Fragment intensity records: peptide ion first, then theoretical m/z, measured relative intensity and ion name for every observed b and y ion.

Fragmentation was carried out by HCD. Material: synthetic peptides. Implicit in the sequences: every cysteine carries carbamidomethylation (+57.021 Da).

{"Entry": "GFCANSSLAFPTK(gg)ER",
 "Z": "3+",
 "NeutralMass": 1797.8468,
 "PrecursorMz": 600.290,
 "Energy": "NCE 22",
 "peak_list": [[175.119,2,"y1"],[205.097,15,"b2"],[304.162,2,"y2"],[365.128,20,"b3"],[372.704,52,"y5++"],[436.165,3,"b4"],[446.238,22,"y6++"],[481.756,3,"y7++"],[538.298,2,"y8++"],[546.299,2,"y3"],[550.208,2,"b5"],[581.814,3,"y9++"],[625.330,6,"y10++"],[637.240,1,"b6"],[647.347,6,"y4"],[682.352,14,"y11++"],[717.870,38,"y12++"],[724.272,2,"b7"],[744.400,100,"y5"],[797.886,64,"y13++"],[837.356,4,"b8"],[891.468,22,"y6"],[908.393,14,"b9"],[962.505,16,"y7"],[1055.462,2,"b10"],[1075.589,3,"y8"],[1162.621,2,"y9"],[1249.654,1,"y10"]]}

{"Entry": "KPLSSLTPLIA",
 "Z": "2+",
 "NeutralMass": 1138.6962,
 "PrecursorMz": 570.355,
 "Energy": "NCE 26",
 "peak_list": [[203.139,22,"y2"],[226.155,1,"b2"],[364.221,1,"b7++"],[412.747,14,"b8++"],[413.276,6,"y4"],[469.289,16,"b9++"],[525.832,13,"b10++"],[626.387,2,"b6"],[727.435,19,"b7"],[824.488,2,"b8"],[937.572,100,"b9"],[1050.656,2,"b10"]]}

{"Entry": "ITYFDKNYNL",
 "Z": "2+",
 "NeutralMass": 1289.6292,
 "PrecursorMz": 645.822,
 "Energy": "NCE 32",
 "peak_list": [[132.102,14,"y1"],[215.139,100,"b2"],[246.145,23,"y2"],[651.346,23,"y5"],[766.373,47,"y6"],[882.436,26,"b7"],[913.441,66,"y7"],[1045.499,14,"b8"],[1076.505,59,"y8"],[1177.552,23,"y9"]]}

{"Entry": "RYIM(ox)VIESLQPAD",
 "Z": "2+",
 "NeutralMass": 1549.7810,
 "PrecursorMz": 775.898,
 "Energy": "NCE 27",
 "peak_list": [[205.082,6,"y2"],[302.135,100,"y3"],[396.725,4,"b6++"],[430.193,3,"y4"],[461.247,3,"b7++"],[504.763,4,"b8++"],[580.291,1,"b4"],[673.860,1,"b11++"],[679.360,4,"b5"],[792.444,5,"b6"],[921.486,5,"b7"],[1008.518,4,"b8"],[1121.602,7,"b9"],[1249.661,48,"b10"]]}

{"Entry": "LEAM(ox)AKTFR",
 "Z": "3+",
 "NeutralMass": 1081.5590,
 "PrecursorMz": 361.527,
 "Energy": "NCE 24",
 "peak_list": [[175.119,6,"y1"],[243.134,11,"b2"],[276.169,2,"y4++"],[311.687,4,"y5++"],[322.187,6,"y2"],[385.205,21,"y6++"],[420.723,100,"y7++"],[423.235,31,"y3"],[485.245,89,"y8++"],[551.330,18,"y4"],[622.367,36,"y5"],[769.403,4,"y6"]]}

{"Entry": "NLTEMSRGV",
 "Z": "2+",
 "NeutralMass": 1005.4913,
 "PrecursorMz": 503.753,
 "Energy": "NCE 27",
 "peak_list": [[228.134,25,"b2"],[329.182,5,"b3"],[331.209,1,"y3"],[390.189,3,"y7++"],[418.241,9,"y4"],[446.731,2,"y8++"],[458.225,1,"b4"],[549.281,19,"y5"],[678.324,33,"y6"],[779.372,100,"y7"],[892.456,1,"y8"]]}

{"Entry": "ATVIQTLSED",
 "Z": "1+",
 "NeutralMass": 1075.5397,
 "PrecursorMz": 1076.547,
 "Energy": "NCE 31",
 "peak_list": [[173.092,16,"b2"],[263.087,11,"y2"],[272.160,86,"b3"],[350.119,35,"y3"],[385.245,100,"b4"],[463.203,11,"y4"],[513.303,24,"b5"],[564.251,22,"y5"],[614.351,49,"b6"],[692.310,14,"y6"],[727.435,8,"b7"]]}

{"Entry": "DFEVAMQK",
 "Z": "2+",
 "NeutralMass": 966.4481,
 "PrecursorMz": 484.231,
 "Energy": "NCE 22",
 "peak_list": [[147.113,5,"y1"],[263.103,45,"b2"],[275.171,6,"y2"],[353.184,3,"y6++"],[392.145,31,"b3"],[406.212,11,"y3"],[426.718,5,"y7++"],[477.249,42,"y4"],[491.214,8,"b4"],[562.251,4,"b5"],[576.317,51,"y5"],[693.291,2,"b6"],[705.360,100,"y6"]]}

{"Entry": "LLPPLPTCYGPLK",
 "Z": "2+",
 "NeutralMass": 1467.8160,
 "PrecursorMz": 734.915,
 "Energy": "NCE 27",
 "peak_list": [[227.175,2,"b2"],[573.305,2,"y10++"],[621.831,100,"y11++"],[935.466,3,"y8"],[1145.602,3,"y10"],[1242.655,4,"y11"]]}

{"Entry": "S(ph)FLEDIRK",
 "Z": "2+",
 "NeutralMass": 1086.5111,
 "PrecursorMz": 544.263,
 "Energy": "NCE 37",
 "peak_list": [[147.113,24,"y1"],[303.214,6,"y2"],[315.074,6,"b2"],[387.229,12,"y6++"],[416.298,88,"y3"],[531.325,34,"y4"],[660.367,100,"y5"],[773.452,53,"y6"],[920.520,10,"y7"]]}

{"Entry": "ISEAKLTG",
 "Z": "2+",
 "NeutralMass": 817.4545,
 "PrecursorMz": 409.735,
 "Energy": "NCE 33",
 "peak_list": [[177.087,14,"y2"],[201.123,28,"b2"],[290.171,5,"y3"],[330.166,2,"b3"],[401.203,2,"b4"],[418.266,35,"y4"],[489.303,38,"y5"],[529.298,100,"b5"],[618.346,17,"y6"],[642.382,3,"b6"],[705.378,54,"y7"]]}

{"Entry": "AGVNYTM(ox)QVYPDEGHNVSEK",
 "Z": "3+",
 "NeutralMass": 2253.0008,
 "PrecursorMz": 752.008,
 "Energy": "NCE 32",
 "peak_list": [[129.066,2,"b2"],[147.113,13,"y1"],[228.134,18,"b3"],[276.155,6,"y2"],[342.177,11,"b4"],[357.182,4,"y6++"],[363.187,12,"y3"],[450.215,5,"y8++"],[462.256,4,"y4"],[556.254,47,"y10++"],[576.299,15,"y5"],[606.288,5,"b6"],[637.786,15,"y11++"],[687.320,4,"y12++"],[713.358,7,"y6"],[753.324,13,"b7"],[770.379,18,"y7"],[875.391,5,"y15++"],[881.382,16,"b8"],[899.422,14,"y8"],[1014.449,25,"y9"],[1111.501,100,"y10"],[1274.565,43,"y11"],[1373.633,10,"y12"]]}

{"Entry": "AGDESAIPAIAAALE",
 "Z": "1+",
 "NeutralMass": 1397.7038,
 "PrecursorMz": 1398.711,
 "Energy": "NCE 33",
 "peak_list": [[129.066,1,"b2"],[148.060,2,"y1"],[244.093,19,"b3"],[261.145,9,"y2"],[332.182,3,"y3"],[373.135,28,"b4"],[403.219,2,"y4"],[460.167,22,"b5"],[474.256,5,"y5"],[531.205,100,"b6"],[587.340,3,"y6"],[644.289,39,"b7"],[741.341,8,"b8"],[755.430,30,"y8"],[812.378,20,"b9"],[868.514,1,"y9"],[925.463,5,"b10"],[996.500,3,"b11"],[1067.537,2,"b12"],[1138.574,2,"b13"]]}